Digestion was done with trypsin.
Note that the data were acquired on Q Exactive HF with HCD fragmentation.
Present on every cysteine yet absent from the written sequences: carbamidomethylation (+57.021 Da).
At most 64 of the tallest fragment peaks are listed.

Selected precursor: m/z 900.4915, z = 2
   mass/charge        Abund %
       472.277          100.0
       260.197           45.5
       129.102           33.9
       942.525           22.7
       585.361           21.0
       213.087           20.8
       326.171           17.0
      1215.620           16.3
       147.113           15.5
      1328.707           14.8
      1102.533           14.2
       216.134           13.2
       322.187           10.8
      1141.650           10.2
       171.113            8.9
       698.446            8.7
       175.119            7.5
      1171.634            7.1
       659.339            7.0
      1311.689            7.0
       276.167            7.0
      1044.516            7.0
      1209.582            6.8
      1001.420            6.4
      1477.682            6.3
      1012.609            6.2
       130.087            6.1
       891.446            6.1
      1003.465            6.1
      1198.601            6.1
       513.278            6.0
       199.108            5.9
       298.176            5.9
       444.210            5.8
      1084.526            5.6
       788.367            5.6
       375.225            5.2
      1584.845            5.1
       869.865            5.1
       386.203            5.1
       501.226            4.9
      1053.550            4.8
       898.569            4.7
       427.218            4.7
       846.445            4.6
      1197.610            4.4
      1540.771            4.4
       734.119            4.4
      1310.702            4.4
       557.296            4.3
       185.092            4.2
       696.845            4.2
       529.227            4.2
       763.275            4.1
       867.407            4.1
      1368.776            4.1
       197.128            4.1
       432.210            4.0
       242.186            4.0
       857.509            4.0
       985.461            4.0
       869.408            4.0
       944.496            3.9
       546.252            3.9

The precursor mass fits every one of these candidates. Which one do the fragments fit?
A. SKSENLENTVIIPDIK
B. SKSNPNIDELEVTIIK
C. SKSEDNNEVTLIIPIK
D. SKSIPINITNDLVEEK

A

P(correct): 0.99
Explained peaks: 472.28 = y_4 | 260.20 = y_2 | 129.10 = y_1-H2O | 585.36 = y_5 | 213.09 = PD internal | 326.17 = IPD internal | 1215.62 = b_11 | 147.11 = y_1 | 1328.71 = b_12 | 1102.53 = b_10 | 216.13 = b_2 | 1141.65 = y_10 | 698.45 = y_6 | 659.34 = b_6 | 1311.69 = b_12-NH3 | 1012.61 = y_9 | 130.09 = y_1-NH3 | 1003.47 = b_9 | 1198.60 = b_11-NH3 | 199.11 = b_2-NH3 | 444.21 = SENL internal | 1084.53 = b_10-H2O | 375.23 = y_3 | 1584.85 = y_14 | 898.57 = y_8 | 1197.61 = b_11-H2O | 1540.77 = b_14 | 1310.70 = b_12-H2O | 185.09 = PD-CO internal | 529.23 = b_5-NH3 | 1368.78 = y_12 | 432.21 = b_4 | 242.19 = y_2-H2O | 985.46 = b_9-H2O | 546.25 = b_5